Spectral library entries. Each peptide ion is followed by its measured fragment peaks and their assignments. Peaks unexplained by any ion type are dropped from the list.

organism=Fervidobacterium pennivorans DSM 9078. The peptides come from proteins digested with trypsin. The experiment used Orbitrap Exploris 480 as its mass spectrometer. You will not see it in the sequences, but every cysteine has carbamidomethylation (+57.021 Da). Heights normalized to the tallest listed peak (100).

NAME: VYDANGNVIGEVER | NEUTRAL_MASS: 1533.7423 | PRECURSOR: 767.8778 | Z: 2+
#Ion m/z	RelativeIntensity [%]	annotation
136.076	100	Imm-Y
235.144	95	a2
702.377	91	y6
589.293	89	y5
1272.616	88	y12
1086.552	75	y10
972.509	73	y9
1157.590	50	y11
378.166	48	b3
801.444	39	y7
175.119	36	y1
915.488	27	y8
263.139	26	b2
1255.590	23	y12-NH3
279.097	18	int. YD
403.231	18	y3
1069.525	13	y10-NH3
304.162	11	y2
350.134	11	int. YDA
1140.565	10	y11-NH3
717.283	9	b7-NH3
532.274	9	y4
1435.677	7	y13
187.071	6	int. DA
734.308	6	b7
833.375	5	b8
816.350	5	b8-NH3
301.114	5	int. DAN
955.481	5	y9-NH3
449.204	5	b4
572.267	5	y5-NH3
251.103	4	int. YD-CO
1254.604	4	y12-H2O
603.236	4	b6-NH3
898.469	4	y8-NH3
159.076	4	int. DA-CO
685.349	4	y6-NH3
546.216	4	b5-NH3
158.093	4	y1-NH3
Match probability: 99%